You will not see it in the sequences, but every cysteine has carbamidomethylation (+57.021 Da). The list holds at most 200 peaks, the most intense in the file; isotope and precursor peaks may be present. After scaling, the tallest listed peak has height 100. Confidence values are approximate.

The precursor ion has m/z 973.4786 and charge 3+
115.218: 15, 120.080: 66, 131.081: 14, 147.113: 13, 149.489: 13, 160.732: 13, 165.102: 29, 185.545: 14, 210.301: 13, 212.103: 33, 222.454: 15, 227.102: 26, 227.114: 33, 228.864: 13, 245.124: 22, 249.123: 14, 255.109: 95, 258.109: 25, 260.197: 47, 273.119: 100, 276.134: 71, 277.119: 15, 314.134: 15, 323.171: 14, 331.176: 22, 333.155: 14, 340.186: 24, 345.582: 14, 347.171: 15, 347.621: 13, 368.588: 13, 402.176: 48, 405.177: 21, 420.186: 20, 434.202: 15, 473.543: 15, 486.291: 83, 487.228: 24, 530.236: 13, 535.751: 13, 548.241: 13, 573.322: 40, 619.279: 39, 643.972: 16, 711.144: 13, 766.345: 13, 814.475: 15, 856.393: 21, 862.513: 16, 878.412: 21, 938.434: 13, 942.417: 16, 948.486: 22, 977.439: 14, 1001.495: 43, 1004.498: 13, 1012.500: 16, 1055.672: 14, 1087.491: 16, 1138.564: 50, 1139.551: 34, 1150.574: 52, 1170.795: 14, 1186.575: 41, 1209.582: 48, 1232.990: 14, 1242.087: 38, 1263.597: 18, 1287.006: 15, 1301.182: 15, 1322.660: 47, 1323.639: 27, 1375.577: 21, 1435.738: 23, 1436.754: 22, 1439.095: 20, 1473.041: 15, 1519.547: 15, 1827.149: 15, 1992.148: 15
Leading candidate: [Carbamyl]-AGTFQAFEQFGQQLLAHGHYASPEIK (confidence 0.99)
PTMs: carbamylation on the N-terminus
Chemical formula: C133H192N36O39
Theoretical neutral mass: 2917.4147 Da
Precursor mass error: -0.3 ppm
Intensity explained: 59%
Bonds covered: 16 of 25
Protein: Spectrin alpha chain, non-erythrocytic 1 (SPTAN1, Q13813)
Protein positions: 1392-1417
Taxon: Homo sapiens
Peaks accounted for: 120.080 F immonium, 147.113 y1, 227.102 int(PE), 245.124 a3, 249.123 int(TF), 255.109 b3-H2O, 258.109 int(EQ), 260.197 y2, 273.119 b3, 276.134 int(FQ), 277.119 int(FE), 314.134 int(SPE), 333.155 int(QFG), 340.186 int(PEI), 347.171 int(FQA), 402.176 b4-H2O, 405.177 int(FEQ), 420.186 b4, 434.202 int(GTFQ), 486.291 y4, 530.236 b5-H2O, 548.241 b5, 573.322 y5, 619.279 b6, 766.345 b7, 948.486 y17 2+, 1001.495 y9, 1012.500 y18 2+, 1138.564 y10, 1150.574 y20 2+, 1209.582 y11, 1322.660 y12, 1323.639 y23 2+, 1435.738 y13

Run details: The sample originates from Homo sapiens. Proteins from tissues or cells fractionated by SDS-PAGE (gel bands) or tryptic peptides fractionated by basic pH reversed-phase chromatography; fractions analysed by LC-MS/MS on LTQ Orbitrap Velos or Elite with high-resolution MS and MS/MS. The sample: clinical group: histologically normal; time: adult; material: spinal cord; extract: basic reversed-phase peptide fractionation; method: basic reversed-phase fractionation, LTQ Orbitrap Elite; fraction: 09. Proteolytic enzyme: trypsin. Fragmented by HCD.